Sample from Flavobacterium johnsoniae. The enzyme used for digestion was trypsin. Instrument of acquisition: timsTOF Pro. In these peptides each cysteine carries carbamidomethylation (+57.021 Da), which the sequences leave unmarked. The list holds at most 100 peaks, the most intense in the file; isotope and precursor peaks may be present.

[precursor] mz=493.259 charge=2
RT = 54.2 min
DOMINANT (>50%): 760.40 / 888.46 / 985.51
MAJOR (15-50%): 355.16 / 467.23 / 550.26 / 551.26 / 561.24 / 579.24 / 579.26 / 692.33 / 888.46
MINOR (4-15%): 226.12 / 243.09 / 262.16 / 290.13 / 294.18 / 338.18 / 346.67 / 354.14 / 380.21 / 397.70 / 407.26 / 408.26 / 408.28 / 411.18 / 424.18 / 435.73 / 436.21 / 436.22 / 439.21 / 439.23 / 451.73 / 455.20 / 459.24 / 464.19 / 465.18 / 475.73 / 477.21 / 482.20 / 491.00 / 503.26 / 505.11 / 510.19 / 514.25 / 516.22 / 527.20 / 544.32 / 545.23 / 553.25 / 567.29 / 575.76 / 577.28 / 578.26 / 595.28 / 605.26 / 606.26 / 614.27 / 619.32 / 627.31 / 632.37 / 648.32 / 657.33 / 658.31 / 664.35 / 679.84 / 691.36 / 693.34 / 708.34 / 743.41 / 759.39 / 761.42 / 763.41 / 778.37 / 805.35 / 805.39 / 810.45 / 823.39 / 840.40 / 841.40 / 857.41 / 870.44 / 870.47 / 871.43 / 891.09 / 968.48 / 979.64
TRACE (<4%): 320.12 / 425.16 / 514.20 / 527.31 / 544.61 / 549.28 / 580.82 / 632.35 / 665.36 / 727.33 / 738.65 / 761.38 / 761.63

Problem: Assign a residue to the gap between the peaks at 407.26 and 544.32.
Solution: Difference 137.06, in line with histidine (H) (residue mass 137.06).

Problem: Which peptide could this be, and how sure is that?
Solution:
* PQESHIFK: 0.98

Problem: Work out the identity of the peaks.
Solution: 226.12 -> b2, 290.13 -> b5²⁺, 294.18 -> y2, 338.18 -> int(SHI), 346.67 -> b6²⁺, 355.16 -> b3, 407.26 -> y3, 424.18 -> b4-H2O, 425.16 -> b4-NH3, 435.73 -> y7-H2O²⁺, 436.22 -> y7-NH3²⁺, 544.32 -> y4, 561.24 -> b5-H2O, 579.26 -> b5, 692.33 -> b6, 760.40 -> y6, 870.44 -> y7-H2O, 871.43 -> y7-NH3, 888.46 -> y7

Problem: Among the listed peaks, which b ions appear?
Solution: b2, b3, b5 and b6.

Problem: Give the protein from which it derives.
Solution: Acyl-[acyl-carrier-protein] desaturase (SAMN05444388_108145, A0A1M6PN58), residues 316 to 323.

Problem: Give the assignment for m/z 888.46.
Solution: m/z 888.46 corresponds to y7, i.e. the last 7 residues (QESHIFK), charge 1+.